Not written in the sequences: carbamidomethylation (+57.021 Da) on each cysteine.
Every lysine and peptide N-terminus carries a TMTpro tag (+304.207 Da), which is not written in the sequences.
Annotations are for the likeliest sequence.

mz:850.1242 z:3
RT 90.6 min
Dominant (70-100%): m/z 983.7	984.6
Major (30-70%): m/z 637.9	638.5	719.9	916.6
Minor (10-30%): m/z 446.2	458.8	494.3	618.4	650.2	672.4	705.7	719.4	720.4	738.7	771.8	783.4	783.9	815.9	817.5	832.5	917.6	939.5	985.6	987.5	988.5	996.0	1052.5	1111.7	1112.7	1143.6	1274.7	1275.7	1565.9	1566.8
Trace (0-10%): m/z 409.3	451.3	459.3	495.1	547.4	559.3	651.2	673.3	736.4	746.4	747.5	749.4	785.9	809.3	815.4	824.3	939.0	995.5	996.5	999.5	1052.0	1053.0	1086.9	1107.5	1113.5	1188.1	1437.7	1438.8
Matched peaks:
446.2 → y4
559.3 → y5
672.4 → y6
983.7 → y9
1111.7 → y10
547.4 → b2
618.4 → b3
746.4 → b4
817.5 → b5
409.3 → b5 2+
916.6 → b6
458.8 → b6 2+
987.5 → b7
494.3 → b7 2+
1437.7 → b11
719.4 → b11 2+
1565.9 → b12
783.4 → b12 2+
939.0 → b15 2+
995.5 → b16 2+
1052.5 → b17 2+
637.9 → y11 2+ or b10 2+
1274.7 → y11 or b10
673.3 → y6 isotope
917.6 → b6 isotope
988.5 → b7 isotope
1112.7 → y10 isotope
1438.8 → b11 isotope
Match: ELAQAVADDGYQPDVIISIAR, probability 99%
Modifications: only the fixed ones
Elemental formula: C106[13C]7H183N27[15N]2O37
Theoretical neutral mass: 2547.3505 Da
Share of listed intensity explained: 50%
Cleavages seen: 11 of 20
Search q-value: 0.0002
Protein's organism: Streptomyces formicae
Observed mass: 2547.351 Da
Residues the ladder does not order: E1-L2, D8-Y11, P13-V15, S18-R21

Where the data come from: The sample was prepared from Streptomyces formicae. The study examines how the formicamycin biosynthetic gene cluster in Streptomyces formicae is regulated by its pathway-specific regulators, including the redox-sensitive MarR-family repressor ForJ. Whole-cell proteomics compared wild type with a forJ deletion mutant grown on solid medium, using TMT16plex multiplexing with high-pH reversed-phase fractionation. Recorded for this sample: material: whole-cell biomass; medium: SFM agar; time: 5 days growth. Enzyme used for proteolysis: trypsin. Acquisition: CID on Orbitrap Eclipse. Fragment masses are of low resolution, good to about 0.5 m/z.